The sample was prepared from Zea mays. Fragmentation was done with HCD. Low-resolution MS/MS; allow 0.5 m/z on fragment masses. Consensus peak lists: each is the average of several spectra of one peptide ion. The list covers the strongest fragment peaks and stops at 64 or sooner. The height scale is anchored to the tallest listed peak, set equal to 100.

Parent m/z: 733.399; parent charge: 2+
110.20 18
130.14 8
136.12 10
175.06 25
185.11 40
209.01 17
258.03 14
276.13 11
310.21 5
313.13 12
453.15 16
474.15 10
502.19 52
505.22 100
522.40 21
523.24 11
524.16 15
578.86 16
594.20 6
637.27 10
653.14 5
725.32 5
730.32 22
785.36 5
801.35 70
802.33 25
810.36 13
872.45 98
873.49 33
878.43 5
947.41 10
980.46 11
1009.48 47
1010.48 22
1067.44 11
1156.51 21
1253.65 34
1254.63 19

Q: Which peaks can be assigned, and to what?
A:
110.20 → immonium H
175.06 → y1
185.11 → a2
310.21 → b3
502.19 → y4
505.22 → y9++
578.86 → y10++
594.20 → b5
637.27 → b12-H2O++ or a6
725.32 → prec-NH3++
730.32 → y6
801.35 → y7
802.33 → y7 M+1
872.45 → y8
873.49 → y8 M+1
1009.48 → y9
1010.48 → y9 M+1
1156.51 → y10
1253.65 → y11
1254.63 → y11 M+1

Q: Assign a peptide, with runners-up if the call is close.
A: VLPFHAALDQAQR, 99%

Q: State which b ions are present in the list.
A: b3 and b5.

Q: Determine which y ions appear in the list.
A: y1, y4, y6, y7, y8, y9, y10 and y11.

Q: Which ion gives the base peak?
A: It is y9++ at m/z 505.22: the last 9 residues (HAALDQAQR), charge 2+.

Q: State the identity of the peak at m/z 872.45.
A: The ion y8 gives the peak at m/z 872.45; it corresponds to the last 8 residues (AALDQAQR), charge 1+.